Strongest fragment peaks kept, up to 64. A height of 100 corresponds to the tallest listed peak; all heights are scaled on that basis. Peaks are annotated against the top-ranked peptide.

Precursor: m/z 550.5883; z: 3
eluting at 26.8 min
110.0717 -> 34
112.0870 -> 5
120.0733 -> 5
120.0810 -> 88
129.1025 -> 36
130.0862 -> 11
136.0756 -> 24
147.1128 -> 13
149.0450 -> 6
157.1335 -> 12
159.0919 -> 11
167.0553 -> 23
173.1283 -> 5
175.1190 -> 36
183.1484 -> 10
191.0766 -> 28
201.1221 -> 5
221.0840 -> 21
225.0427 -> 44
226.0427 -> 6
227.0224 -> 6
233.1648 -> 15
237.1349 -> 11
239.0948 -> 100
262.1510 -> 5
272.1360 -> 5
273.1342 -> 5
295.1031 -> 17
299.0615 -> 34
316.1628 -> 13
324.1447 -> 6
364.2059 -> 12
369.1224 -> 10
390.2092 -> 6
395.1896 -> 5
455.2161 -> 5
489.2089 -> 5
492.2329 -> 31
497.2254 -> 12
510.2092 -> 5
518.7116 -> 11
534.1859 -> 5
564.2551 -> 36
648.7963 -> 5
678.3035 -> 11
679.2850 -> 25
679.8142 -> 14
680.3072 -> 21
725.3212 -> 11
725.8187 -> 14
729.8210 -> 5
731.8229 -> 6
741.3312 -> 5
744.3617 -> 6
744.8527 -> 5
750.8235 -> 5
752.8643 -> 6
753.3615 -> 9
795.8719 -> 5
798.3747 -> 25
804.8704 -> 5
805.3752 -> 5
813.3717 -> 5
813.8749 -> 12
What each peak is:
mz,ion
175.1190,y1
262.1510,y2
390.2092,y3
564.2551,y4
679.2850,y5
157.1335,a2
110.0717,imm H
112.0870,imm R-NH3
120.0810,imm F
159.0919,imm W
Best hit: LAWHSAGTFDC[+71.0371]QSR
Confidence in the match: about even
Neutral mass: 1648.743 Da

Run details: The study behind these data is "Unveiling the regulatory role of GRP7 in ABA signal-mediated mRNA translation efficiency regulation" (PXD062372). The material is from Arabidopsis thaliana. Conditions of this sample: material: seedlings, 3 days old; strain: Col-0; genotype: pACTIN2::FLAG-eL18y transgenic; extract: anti-FLAG immunoprecipitate; method: in-gel digest, nanoLC-MS/MS Q Exactive. Proteolysis: trypsin. Spectra were acquired by HCD fragmentation.